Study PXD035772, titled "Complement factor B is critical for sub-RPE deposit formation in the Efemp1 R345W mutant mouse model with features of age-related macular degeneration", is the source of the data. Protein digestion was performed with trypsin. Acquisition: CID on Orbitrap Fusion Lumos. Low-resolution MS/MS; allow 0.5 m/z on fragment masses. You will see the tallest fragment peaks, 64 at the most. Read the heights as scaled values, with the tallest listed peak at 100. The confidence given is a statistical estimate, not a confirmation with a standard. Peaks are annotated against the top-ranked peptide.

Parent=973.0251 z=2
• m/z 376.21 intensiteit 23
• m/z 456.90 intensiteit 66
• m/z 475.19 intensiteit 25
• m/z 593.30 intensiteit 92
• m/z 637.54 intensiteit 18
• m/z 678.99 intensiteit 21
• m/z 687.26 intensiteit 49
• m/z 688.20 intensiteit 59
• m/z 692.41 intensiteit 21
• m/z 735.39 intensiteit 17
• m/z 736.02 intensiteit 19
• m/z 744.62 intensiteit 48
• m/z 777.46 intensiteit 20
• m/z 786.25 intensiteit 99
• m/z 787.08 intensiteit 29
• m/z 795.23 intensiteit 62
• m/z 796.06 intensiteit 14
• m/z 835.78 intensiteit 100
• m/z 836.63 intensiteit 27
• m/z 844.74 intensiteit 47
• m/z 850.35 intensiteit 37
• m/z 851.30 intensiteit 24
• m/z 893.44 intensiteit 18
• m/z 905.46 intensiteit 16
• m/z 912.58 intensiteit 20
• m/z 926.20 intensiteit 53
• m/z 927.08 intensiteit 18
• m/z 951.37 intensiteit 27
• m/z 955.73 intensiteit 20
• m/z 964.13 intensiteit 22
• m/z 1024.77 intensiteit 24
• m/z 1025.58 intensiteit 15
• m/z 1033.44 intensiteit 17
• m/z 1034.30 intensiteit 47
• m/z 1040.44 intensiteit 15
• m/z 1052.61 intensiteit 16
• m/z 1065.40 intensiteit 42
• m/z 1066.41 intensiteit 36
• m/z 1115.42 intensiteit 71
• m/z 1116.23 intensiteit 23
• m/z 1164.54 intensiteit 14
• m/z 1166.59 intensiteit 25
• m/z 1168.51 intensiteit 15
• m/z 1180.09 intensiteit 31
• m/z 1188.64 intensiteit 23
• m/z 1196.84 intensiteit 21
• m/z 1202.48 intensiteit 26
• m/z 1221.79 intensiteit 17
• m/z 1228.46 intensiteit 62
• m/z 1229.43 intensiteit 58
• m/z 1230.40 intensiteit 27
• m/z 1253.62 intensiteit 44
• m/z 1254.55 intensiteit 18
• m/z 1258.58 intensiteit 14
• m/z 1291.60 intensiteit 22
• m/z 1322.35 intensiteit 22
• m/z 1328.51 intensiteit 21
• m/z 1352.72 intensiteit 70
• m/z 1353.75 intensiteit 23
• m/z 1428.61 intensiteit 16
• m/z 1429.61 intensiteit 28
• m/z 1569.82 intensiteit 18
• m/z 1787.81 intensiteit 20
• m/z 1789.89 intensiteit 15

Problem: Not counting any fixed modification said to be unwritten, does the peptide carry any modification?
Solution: Yes. The peptide carries the following: a TMT 6/10/11-plex tag on the N-terminus and a TMT 6/10/11-plex tag on K13.

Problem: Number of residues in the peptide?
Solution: 13 amino acid residues.

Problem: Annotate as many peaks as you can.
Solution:
376.21 → y(1)
777.46 → y(5)
905.46 → y(6)
1052.61 → y(7)
1166.59 → y(8)
1253.62 → y(9)
1352.72 → y(10)
593.30 → b(3)
692.41 → b(4)
893.44 → b(6)
1040.44 → b(7)
1168.51 → b(8)
1569.82 → b(12)
964.13 → prec-18(2+)
1254.55 → y(9) M+1
1353.75 → y(10) M+1

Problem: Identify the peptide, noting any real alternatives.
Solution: [TMT6plex]-TFDVSNFQNSSIK[TMT6plex]
How sure: 99%

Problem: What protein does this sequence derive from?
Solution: Angiotensin-converting enzyme (Ace, P09470), residues 711 to 723.

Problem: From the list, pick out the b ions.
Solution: b3, b4, b6, b7, b8 and b12.

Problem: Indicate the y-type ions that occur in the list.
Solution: y1, y5, y6, y7, y8, y9 and y10.

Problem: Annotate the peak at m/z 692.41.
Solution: The ion observed at m/z 692.41 is b(4). It represents the first 4 residues (TFDV), charge 1+.